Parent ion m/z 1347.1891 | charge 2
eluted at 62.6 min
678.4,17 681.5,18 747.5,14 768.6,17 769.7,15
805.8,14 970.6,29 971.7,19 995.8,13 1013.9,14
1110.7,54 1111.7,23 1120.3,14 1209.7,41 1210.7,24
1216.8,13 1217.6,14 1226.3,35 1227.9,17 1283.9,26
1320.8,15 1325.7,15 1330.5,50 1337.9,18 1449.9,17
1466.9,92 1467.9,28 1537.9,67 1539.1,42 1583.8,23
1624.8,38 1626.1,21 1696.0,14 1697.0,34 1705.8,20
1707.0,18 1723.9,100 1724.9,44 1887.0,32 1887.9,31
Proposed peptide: NIVEQAAIRDVQEASVYEGYTLPK
ID confidence: very likely
Modifications: none | Elemental formula: C119H189N31O40 | Calculated mass: 2692.3708 Da | Backbone bonds with an ion: 9 of 23 | Measured neutral mass: 2692.364 Da | Stretches of unproven order: N1-D10, G19-K24
Explained peaks: 1723.9 is b16, 1466.9 is b13, 1537.9 is b14, 1110.7 is b10, 1724.9 is b16+i, 1209.7 is b11, 1624.8 is b15, 1887.0 is b17, 1887.9 is b17+i, 970.6 is y8, 1467.9 is b13+i, 1210.7 is b11+i, 1111.7 is b10+i, 1583.8 is y14, 971.7 is y8+i, 1337.9 is b12, 678.4 is y6, 1320.8 is b12-NH3, 1696.0 is a16

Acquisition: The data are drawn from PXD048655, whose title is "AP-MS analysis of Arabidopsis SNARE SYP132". Source organism: Arabidopsis thaliana. The digestion used trypsin. Which instrument and fragmentation? LTQ Orbitrap Elite and CID. Fragment m/z values are accurate only to about 0.5.